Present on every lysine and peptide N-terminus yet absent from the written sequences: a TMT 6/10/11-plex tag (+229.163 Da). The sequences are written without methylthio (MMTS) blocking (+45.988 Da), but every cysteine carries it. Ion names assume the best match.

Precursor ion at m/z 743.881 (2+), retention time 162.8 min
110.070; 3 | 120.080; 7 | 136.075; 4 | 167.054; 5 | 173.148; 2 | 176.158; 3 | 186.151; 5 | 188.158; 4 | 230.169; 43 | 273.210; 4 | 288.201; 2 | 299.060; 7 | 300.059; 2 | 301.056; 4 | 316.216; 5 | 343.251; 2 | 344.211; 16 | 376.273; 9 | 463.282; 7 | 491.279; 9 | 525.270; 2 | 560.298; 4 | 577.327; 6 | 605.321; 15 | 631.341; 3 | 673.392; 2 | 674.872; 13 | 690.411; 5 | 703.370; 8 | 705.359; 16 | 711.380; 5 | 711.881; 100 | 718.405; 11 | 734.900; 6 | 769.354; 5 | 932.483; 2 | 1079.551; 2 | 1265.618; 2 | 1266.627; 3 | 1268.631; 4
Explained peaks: 376.273 y1, 525.270 y2, 769.354 y4, 344.211 b1, 491.279 b2, 605.321 b3, 718.405 b4, 705.359 y4-CH4SO, 932.483 y6-CH4SO, 1079.551 y7-CH4SO, 316.216 a1, 463.282 a2, 577.327 a3, 690.411 a4, 711.881 p-CH4SO^2+, 120.080 imm. F, 230.169 whole tag
Peptide call: NFNLPM(ox)CK (0.99)
PTMs: oxidation on M6
Theoretical neutral mass: 1485.7548 Da
Bonds covered: 6 of 7
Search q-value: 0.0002
Residues the ladder does not order: P5-M6

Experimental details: Species listed for the study: Mus musculus and Rattus norvegicus. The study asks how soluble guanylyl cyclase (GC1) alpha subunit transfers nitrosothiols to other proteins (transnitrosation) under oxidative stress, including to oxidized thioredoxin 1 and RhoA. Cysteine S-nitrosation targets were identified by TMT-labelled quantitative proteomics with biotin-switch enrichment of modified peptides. The protease used was trypsin. Instrument | Q Exactive HF.